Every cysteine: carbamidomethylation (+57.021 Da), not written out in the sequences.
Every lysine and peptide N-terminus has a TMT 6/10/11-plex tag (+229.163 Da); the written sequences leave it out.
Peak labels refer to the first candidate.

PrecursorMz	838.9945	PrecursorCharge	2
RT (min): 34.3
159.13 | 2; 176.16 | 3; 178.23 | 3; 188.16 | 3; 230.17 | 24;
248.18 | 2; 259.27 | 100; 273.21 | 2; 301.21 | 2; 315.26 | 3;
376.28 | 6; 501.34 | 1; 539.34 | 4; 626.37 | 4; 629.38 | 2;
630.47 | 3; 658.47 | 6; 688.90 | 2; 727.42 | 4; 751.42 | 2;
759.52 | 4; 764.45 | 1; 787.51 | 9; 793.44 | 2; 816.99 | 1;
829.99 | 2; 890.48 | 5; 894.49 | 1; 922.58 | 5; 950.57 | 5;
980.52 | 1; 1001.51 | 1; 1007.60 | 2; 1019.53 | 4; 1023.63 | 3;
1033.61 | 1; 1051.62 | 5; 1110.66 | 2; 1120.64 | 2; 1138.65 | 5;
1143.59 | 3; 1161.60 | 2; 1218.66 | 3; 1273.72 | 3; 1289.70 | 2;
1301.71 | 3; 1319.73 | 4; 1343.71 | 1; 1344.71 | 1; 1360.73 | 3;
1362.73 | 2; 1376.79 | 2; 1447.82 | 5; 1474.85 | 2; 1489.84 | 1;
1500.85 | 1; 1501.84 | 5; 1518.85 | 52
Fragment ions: 376.28 is y1; 539.34 is y2; 626.37 is y3; 727.42 is y4; 890.48 is y5; 1019.53 is y6; 1376.79 is y7; 688.90 is y7++; 301.21 is b1; 658.47 is b2; 787.51 is b3; 950.57 is b4; 1051.62 is b5; 1138.65 is b6; 1301.71 is b7; 1001.51 is y6-H2O; 1033.61 is b5-H2O; 1120.64 is b6-H2O; 273.21 is a1; 630.47 is a2; 759.52 is a3; 922.58 is a4; 1023.63 is a5; 1110.66 is a6; 1273.72 is a7; 829.99 is parent-H2O++; 751.42 is internal KEYT; 230.17 is whole tag
Peptide call: AKEYTSYK
Estimated probability: 99%
Modified residues: only the fixed ones; Formula: C69[13C]12H128N13[15N]3O21; Calculated mass: 1675.9754 Da; Precursor mass error: -0.5 ppm; Intensity explained: 35%; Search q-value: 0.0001; From protein: Sporulation protein YdcC (ydcC, P96619); Protein's organism: Bacillus subtilis

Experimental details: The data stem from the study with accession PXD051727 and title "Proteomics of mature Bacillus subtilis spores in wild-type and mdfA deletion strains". The biological source of the sample is Bacillus subtilis PY79. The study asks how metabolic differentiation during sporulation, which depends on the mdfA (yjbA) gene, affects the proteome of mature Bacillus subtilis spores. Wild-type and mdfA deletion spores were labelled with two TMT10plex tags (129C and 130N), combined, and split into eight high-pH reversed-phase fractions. Digestion was done with trypsin. Acquisition was done on Orbitrap Fusion.